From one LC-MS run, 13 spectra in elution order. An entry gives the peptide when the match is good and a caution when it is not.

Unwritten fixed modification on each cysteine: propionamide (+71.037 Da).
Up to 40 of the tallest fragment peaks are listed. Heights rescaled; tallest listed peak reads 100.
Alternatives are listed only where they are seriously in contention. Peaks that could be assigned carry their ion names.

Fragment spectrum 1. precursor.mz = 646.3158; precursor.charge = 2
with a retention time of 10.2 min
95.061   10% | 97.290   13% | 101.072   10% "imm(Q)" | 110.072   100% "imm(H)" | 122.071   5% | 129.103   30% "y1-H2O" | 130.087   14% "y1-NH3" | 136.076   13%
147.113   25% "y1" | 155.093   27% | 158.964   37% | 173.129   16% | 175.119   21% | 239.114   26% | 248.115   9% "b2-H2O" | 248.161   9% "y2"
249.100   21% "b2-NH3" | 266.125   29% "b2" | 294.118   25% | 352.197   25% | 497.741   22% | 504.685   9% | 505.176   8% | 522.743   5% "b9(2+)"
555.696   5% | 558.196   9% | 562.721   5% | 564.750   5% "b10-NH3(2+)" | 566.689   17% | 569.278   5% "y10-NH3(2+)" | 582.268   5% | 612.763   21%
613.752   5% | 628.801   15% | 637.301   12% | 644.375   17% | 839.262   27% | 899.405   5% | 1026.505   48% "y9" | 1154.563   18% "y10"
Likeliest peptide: HQSLEAEVQTK with a sodium ion in place of a proton (+21.982 Da); the site is not settled
How sure: 0.40
Precursor neutral mass: 1290.617 Da

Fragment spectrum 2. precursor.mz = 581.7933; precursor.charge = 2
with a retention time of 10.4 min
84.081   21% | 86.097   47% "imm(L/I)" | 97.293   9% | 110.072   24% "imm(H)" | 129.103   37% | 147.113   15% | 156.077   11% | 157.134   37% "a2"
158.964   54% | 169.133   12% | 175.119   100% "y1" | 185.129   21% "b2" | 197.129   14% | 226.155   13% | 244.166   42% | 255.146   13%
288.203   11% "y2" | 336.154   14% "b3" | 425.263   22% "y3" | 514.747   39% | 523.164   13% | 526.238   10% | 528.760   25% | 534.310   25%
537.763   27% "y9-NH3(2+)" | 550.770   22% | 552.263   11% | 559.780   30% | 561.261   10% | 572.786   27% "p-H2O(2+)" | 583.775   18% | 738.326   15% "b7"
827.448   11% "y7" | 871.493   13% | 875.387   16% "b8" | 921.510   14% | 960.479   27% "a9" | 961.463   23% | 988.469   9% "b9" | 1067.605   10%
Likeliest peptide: ALEATTEHIR and a sodium ion in place of a proton (+21.982 Da), position not fixed by the fragments
How sure: 0.90
Organism: Homo sapiens
Precursor neutral mass: 1161.572 Da

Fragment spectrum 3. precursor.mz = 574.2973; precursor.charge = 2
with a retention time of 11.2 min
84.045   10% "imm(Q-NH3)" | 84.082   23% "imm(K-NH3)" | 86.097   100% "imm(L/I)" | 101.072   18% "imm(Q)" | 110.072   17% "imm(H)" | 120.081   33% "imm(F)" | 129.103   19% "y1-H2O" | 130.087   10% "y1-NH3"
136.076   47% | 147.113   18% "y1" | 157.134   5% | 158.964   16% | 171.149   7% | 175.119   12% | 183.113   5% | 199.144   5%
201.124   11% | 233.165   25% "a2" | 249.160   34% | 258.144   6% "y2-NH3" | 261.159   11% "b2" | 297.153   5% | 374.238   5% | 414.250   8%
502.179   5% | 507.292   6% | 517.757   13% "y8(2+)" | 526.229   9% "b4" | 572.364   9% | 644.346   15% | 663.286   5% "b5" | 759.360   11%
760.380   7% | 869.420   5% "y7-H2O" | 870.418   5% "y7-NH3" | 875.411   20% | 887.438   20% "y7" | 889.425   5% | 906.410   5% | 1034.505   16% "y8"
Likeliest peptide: IFQDHPLQK with a sodium ion in place of a proton (+21.982 Da); the site is not settled
How sure: 0.90
Organism: Homo sapiens
Precursor neutral mass: 1146.580 Da

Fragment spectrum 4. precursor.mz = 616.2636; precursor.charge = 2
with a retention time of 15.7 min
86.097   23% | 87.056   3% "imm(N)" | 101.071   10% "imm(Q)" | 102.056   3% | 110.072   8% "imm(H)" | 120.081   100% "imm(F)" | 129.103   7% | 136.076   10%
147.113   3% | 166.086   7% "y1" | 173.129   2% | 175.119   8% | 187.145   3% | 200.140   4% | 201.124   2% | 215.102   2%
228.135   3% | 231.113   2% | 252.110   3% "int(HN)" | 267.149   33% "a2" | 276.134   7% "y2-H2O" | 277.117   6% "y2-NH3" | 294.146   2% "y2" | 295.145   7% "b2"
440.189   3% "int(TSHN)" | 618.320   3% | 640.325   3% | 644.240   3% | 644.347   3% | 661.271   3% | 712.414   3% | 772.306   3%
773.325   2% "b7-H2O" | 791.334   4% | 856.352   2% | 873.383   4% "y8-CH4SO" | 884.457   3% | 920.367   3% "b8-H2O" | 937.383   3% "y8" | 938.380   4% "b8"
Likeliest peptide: FFTSHNGM(+15.99)QF
How sure: 0.70
Precursor neutral mass: 1230.513 Da

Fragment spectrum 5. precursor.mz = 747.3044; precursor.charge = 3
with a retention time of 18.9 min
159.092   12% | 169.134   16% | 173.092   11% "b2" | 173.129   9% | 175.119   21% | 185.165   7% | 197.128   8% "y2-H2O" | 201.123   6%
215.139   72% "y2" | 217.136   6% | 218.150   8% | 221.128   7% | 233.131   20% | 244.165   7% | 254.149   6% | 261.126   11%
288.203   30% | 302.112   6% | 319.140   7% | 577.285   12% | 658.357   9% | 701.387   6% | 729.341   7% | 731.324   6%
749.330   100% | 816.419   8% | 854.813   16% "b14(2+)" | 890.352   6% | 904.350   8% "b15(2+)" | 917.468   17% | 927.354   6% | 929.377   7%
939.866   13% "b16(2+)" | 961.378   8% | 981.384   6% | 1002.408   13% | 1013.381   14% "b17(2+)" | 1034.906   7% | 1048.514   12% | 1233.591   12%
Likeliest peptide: ATFDEEEGRDEYDEVAM(+15.99)PV with a sodium ion in place of a proton (+21.982 Da); the site is not settled
How sure: 0.40
Precursor neutral mass: 2238.891 Da

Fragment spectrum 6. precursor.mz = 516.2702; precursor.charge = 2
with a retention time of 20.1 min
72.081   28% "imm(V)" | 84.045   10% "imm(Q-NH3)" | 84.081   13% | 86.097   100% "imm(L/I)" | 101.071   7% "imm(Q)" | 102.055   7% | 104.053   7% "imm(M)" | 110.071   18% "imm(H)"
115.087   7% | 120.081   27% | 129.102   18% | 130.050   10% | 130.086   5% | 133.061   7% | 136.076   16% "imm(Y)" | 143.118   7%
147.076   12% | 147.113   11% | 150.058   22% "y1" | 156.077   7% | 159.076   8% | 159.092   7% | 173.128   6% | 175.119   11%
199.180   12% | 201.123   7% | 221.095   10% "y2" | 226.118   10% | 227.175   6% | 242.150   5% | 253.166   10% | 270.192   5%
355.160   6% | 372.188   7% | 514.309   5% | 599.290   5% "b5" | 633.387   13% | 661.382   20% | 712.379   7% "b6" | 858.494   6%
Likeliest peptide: YQHIGLVAM
How sure: 0.70
Precursor neutral mass: 1030.526 Da

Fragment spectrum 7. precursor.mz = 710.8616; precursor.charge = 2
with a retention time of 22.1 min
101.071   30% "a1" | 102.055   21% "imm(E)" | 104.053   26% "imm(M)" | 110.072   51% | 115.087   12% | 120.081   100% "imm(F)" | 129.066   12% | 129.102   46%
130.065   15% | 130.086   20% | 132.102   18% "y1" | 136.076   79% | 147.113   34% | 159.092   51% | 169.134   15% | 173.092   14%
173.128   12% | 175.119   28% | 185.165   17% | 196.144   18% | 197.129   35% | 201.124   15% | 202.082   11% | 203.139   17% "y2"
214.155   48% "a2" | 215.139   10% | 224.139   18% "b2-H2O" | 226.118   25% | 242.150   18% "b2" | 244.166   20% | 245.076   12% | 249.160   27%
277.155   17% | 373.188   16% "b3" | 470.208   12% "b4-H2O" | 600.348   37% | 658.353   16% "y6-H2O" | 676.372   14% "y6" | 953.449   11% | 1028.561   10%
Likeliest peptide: QLMDEKPQFTAL
How sure: 0.75
Precursor neutral mass: 1419.709 Da

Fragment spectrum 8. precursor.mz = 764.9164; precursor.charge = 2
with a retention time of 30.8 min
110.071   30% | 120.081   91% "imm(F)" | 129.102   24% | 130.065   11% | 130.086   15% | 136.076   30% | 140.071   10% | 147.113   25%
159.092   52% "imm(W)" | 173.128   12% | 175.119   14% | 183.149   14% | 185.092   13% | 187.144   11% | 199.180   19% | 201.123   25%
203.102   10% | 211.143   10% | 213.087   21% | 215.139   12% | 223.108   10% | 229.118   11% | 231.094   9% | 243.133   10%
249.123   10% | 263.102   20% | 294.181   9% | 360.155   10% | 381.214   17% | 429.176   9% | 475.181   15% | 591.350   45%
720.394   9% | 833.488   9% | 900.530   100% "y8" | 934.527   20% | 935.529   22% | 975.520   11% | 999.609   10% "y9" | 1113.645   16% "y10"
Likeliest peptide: TAGWNVPIGTLRPF
How sure: 0.60
Precursor neutral mass: 1527.818 Da

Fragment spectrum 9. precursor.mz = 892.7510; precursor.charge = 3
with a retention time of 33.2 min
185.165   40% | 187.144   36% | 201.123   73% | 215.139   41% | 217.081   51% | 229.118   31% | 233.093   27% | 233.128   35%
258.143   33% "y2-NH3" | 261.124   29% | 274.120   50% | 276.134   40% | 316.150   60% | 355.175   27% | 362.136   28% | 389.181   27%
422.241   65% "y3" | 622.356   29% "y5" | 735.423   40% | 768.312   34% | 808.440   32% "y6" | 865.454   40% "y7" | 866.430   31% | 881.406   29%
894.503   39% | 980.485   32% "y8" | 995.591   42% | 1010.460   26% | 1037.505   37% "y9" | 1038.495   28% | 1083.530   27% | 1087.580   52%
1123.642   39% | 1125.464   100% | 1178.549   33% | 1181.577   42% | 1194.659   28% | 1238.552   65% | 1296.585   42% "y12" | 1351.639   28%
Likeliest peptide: ANQQFLVYCEIDGSGN(+0.98)GWTVFQK
How sure: 0.90
Precursor error: -0.5 ppm
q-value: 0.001
Organism: Homo sapiens
Precursor neutral mass: 2675.231 Da
Order not fixed by the main ion series: A1-I11, D12-S14, T19-V20, F21-K23

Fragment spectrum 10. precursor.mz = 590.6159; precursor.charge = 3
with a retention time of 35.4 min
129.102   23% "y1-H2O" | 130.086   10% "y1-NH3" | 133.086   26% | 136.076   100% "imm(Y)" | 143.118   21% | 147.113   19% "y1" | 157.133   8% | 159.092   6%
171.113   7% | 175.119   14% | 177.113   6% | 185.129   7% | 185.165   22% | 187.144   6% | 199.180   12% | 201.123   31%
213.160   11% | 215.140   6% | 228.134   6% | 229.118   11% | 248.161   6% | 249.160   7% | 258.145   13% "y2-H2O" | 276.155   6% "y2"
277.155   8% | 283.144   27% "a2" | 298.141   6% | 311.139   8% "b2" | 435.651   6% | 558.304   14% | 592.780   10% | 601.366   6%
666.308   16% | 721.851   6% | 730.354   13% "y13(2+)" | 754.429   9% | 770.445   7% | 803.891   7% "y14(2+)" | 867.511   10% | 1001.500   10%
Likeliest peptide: YFYTGAEILGLIDEK with a calcium ion in place of two protons (+37.947 Da) (unlocalised)
How sure: 0.40
Precursor neutral mass: 1768.826 Da

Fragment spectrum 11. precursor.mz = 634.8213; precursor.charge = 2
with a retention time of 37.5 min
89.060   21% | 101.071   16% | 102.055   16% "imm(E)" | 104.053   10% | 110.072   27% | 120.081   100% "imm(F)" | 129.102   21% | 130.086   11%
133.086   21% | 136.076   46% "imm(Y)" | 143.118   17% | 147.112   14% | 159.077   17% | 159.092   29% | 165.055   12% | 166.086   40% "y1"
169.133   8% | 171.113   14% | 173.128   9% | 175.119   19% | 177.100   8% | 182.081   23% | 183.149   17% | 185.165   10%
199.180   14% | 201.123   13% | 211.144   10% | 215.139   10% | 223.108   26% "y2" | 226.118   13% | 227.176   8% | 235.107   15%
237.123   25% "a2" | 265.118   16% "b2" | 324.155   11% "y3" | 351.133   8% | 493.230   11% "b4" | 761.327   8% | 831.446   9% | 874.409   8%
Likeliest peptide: TYLDIEPITGF
How sure: 0.99
Precursor error: -4.4 ppm
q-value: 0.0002
Organism: Homo sapiens
Precursor neutral mass: 1267.628 Da
Order not fixed by the main ion series: T1-Y2, L3-D4, I5-I8

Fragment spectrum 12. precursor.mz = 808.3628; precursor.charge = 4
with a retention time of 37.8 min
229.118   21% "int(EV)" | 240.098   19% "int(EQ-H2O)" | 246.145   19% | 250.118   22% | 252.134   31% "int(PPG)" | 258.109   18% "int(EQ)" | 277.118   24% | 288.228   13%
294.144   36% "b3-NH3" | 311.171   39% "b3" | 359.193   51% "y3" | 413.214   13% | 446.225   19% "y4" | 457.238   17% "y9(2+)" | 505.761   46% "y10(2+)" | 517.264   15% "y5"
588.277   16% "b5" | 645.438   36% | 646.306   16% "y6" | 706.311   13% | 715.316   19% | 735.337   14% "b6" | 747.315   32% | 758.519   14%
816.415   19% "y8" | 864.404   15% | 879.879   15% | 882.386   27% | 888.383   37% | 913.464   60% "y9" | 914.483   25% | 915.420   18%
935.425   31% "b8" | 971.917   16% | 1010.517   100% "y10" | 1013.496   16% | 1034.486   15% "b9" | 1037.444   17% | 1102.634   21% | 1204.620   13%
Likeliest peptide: NPVNYFAEVEQIAFDPSNM(+15.99)PPGIEASPDK plus a calcium ion in place of two protons (+37.947 Da), site not determined
How sure: 0.40
Precursor neutral mass: 3229.422 Da

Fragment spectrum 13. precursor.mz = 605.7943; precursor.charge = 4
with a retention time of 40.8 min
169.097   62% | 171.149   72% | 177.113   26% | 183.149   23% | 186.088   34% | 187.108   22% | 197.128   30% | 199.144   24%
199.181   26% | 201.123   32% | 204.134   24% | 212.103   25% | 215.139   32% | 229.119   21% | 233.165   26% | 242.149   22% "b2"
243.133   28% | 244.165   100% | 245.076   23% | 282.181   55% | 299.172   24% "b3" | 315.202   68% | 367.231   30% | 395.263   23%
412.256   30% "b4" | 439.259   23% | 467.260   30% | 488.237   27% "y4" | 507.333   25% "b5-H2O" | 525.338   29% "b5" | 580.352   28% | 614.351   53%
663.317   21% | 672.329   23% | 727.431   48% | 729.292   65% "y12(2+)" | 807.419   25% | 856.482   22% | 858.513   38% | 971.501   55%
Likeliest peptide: QLGIIPLLDPEDVFTENPDEK, carrying a calcium ion in place of two protons (+37.947 Da) at an undetermined site
How sure: 0.40
Precursor neutral mass: 2419.148 Da

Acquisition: The sample was sourced from Homo sapiens. Sample details: material: cerebral thrombus; clinical group: acute ischemic stroke with large vessel occlusion; treatment: mechanical thrombectomy; extract: gel portion 130-40 kDa, in-gel tryptic digest. Digestion protease: trypsin. Mass spectrometer Q Exactive, fragmentation HCD.